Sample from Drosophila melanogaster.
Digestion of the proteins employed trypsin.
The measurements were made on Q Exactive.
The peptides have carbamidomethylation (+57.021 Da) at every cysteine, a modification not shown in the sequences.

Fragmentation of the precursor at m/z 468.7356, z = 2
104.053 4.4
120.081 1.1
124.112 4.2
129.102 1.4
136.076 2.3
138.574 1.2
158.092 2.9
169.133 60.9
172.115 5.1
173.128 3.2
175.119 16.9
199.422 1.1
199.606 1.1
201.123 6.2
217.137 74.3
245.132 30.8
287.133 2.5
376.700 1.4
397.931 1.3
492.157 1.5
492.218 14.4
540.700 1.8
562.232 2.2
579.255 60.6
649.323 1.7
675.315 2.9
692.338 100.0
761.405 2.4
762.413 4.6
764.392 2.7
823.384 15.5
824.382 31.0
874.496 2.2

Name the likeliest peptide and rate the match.
IMISGMER, probability 0.99

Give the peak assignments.
y1 +R 175.119, y4 +GME 492.218, y5 +S 579.255, y6 +I 692.338, y7 +M 823.384, b2 +IM 245.132, y1-NH3 158.092, y2-NH3 287.133, y5-NH3 562.232, y6-NH3 675.315, a2 217.137, IS-CO internal 173.128, IS internal 201.123, immonium M 104.053